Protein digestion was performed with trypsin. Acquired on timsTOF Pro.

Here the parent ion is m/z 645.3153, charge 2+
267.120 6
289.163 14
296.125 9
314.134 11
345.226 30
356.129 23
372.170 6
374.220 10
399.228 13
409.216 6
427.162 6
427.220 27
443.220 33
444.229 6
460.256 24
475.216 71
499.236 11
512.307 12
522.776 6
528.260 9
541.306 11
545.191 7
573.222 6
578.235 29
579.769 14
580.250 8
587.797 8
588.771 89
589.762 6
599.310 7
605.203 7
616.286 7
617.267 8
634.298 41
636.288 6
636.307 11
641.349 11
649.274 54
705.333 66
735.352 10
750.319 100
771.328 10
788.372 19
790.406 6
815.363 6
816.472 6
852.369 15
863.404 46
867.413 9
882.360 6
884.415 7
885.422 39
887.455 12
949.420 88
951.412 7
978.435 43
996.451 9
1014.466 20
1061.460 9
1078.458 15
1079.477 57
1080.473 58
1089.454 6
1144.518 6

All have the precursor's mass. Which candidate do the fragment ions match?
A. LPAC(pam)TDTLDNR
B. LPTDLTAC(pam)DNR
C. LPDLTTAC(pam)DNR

Option B. Matched b and y ion counts: 3 for A, 10 for B and 7 for C.

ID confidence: secure
Marked peaks: 289.163 [y2], 296.125 [int(PTD-18)], 314.134 [int(PTD)], 409.216 [b4-18], 427.220 [b4], 578.235 [y4], 579.769 [y10-18^2+], 580.250 [y10-17^2+], 588.771 [y10^2+], 636.307 [precursor-18^2+], 641.349 [b6], 649.274 [y5], 750.319 [y6], 863.404 [y7], 978.435 [y8], 1061.460 [y9-18], 1079.477 [y9], 1080.473 [y9 13C]
Likely interfering peptide: VIEPM(ox)AC(pam)DGLR, charge 2, m/z 645.81; its peaks: 345.226 [y3], 634.298 [y5], 705.333 [y6], 852.369 [y7], 949.420 [y8]